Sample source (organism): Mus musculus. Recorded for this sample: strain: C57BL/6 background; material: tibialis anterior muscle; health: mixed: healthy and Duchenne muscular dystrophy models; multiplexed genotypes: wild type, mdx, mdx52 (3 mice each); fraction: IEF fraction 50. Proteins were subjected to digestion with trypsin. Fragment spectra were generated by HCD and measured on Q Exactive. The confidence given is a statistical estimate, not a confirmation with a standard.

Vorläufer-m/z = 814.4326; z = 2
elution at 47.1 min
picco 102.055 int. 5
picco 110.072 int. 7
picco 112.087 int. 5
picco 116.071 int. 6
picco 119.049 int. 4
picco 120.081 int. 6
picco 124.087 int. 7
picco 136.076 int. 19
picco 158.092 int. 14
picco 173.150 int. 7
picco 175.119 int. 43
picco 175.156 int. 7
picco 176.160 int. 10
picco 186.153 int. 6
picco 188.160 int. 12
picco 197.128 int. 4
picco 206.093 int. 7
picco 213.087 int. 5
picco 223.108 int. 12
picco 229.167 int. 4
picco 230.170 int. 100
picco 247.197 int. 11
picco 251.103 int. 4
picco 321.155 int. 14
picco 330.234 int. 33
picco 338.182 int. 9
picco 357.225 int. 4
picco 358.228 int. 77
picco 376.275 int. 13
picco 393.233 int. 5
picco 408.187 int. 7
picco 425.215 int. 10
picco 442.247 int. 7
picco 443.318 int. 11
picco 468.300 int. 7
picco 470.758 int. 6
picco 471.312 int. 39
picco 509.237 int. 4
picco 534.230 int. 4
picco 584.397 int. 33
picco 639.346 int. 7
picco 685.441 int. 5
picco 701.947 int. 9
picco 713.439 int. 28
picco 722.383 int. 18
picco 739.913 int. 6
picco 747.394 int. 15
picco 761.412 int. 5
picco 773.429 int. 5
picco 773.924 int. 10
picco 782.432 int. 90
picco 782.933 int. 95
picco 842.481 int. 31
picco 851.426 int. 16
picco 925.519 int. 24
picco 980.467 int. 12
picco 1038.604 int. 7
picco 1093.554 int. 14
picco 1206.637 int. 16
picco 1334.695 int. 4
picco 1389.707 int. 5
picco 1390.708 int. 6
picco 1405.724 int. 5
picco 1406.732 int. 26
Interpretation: [TMT6plex]-QLLEEM[Oxidation]LTSYR
Probability: 99%
Modified residues: a TMT 6/10/11-plex tag on the N-terminus and oxidation on M6
Monoisotopic mass: 1626.8490 Da
Error: +1.0 ppm
Share of listed intensity explained: 75%
Organism: Mus musculus
Order not shown by the fragments: L7-T8
Peak labels: E immonium 102.055 | R-NH3 immonium 112.087 | Y immonium 136.076 | y1-NH3 158.092 | y1 175.119 | intact tag 230.170 | y2-NH3 321.155 | a1 330.234 | y2 338.182 | b1 358.228 | y3-NH3 408.187 | y3 425.215 | a2 443.318 | b2 471.312 | y4-NH3 509.237 | b3 584.397 | y5 639.346 | a4 685.441 | b4 713.439 | y6-CH4SO 722.383 | parent-CH4SO++ 782.432 | parent-CH4SO++ M+1 782.933 | b5 842.481 | y7-CH4SO 851.426 | b6-CH4SO 925.519 | y8-CH4SO 980.467 | b7-CH4SO 1038.604 | y9-CH4SO 1093.554 | y10-CH4SO 1206.637